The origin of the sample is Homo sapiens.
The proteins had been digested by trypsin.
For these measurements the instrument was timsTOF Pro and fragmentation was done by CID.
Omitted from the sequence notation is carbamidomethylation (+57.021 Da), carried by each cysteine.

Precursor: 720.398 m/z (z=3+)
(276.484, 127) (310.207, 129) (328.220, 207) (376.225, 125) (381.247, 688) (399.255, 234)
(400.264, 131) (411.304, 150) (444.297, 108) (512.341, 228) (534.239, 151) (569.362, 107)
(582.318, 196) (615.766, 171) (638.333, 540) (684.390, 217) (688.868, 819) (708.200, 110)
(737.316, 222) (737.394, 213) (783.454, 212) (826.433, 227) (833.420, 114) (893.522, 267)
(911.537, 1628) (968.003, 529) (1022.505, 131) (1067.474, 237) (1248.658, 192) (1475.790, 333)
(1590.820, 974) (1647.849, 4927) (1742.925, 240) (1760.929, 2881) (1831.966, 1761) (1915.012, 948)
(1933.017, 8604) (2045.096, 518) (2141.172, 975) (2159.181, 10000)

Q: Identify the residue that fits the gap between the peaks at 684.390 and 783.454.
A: The residue mass of valine (V) is 99.068, which matches the gap of 99.064.

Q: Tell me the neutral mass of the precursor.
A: Computed: 2158.172 Da. Method: (m/z − 1.00728) × 3.

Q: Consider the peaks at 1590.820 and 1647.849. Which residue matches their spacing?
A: Taking the difference yields 57.029, in agreement with glycine (G), residue mass 57.021.

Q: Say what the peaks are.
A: 444.297 = y3; 911.537 = y8; 582.318 = y10(2+); 688.868 = y12(2+); 1475.790 = y13; 1590.820 = y14; 1647.849 = y15; 1760.929 = y16; 1831.966 = y17; 1933.017 = y18; 328.220 = b3; 399.255 = b4; 512.341 = b5; 569.362 = b6; 684.390 = b7; 783.454 = b8; 1248.658 = b12; 893.522 = y8-H2O; 1742.925 = y16-H2O; 1915.012 = y18-H2O; 310.207 = b3-H2O; 381.247 = b4-H2O; 2159.181 = prec

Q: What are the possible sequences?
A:
1. LITAIGDVVNHDPVVGDRLR (prob. 99%)

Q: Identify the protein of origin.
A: Glycogen phosphorylase, muscle form (PYGM, P00489, Oryctolagus cuniculus), residues 623 to 642.

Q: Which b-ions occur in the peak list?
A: b3, b4, b5, b6, b7, b8 and b12.